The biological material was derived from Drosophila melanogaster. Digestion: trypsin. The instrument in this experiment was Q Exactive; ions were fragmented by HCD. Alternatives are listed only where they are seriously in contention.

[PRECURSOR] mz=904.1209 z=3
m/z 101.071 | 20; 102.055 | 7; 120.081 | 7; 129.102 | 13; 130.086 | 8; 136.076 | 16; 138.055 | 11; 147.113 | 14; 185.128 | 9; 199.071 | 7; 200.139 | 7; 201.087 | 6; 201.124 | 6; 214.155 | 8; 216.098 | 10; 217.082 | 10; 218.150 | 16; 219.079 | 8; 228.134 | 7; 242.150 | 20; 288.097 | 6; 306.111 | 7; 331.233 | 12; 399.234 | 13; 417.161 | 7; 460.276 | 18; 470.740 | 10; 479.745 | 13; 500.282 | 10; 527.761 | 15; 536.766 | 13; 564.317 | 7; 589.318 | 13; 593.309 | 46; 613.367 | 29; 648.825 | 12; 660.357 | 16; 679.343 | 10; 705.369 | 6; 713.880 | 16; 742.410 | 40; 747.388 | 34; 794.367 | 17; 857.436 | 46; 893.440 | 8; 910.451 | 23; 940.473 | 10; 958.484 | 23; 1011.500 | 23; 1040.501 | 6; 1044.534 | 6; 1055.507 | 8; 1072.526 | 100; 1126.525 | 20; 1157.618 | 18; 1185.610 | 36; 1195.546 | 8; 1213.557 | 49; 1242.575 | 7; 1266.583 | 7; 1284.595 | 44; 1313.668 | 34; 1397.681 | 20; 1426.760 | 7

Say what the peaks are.
147.113 (y1 +K); 218.150 (y2 +A); 331.233 (y3 +L); 460.276 (y4 +E); 589.318 (y5 +E); 660.357 (y6 +A); 747.388 (y7 +S); 910.451 (y8 +Y); 1011.500 (y9 +T); 1126.525 (y10 +D); 1213.557 (y11 +S); 1284.595 (y12 +A); 1397.681 (y13 +L); 399.234 (b3 +RLE); 500.282 (b4 +T); 613.367 (b5 +L); 742.410 (b6 +E); 857.436 (b7 +D); 958.484 (b8 +T); 479.745 (b8++); 1072.526 (b9 +N); 536.766 (b9++); 1185.610 (b10 +L); 593.309 (b10++); 1313.668 (b11 +Q); 1426.760 (b12 +L); 713.880 (b12++); 129.102 (y1-H2O); 130.086 (y1-NH3); 200.139 (y2-H2O); 201.124 (y2-NH3); 1195.546 (y11-H2O); 1266.583 (y12-H2O); 940.473 (b8-H2O); 470.740 (b8-H2O++); 1055.507 (b9-NH3); 527.761 (b9-H2O++); 648.825 (b11-NH3++); 705.369 (b12-NH3++); 1044.534 (a9); 1157.618 (a10); 185.128 (int(LA)); 199.071 (int(DT-H2O)); 201.087 (int(AE)); 214.155 (int(LQ-CO)); 216.098 (int(TN)); 217.082 (int(DT)); 228.134 (int(NL)); 242.150 (int(LQ)); 417.161 (int(SAEE)); 101.071 (imm. Q); 102.055 (imm. E); 136.076 (imm. Y)

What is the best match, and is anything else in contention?
* RLETLEDTNLQLASDTYSAEELAK (confidence 0.99)

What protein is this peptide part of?
LD23187p (Dmel\CG6686, Q95TU2), residues 566 to 589; number of other genes with the same peptide: 1.

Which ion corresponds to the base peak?
m/z 1072.526 is labelled b9, which refers to the first 9 residues (RLETLEDTN), charge 1+.

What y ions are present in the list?
y1, y2, y3, y4, y5, y6, y7, y8, y9, y10, y11, y12 and y13.

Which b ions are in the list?
b3, b4, b5, b6, b7, b8, b9, b10, b11 and b12.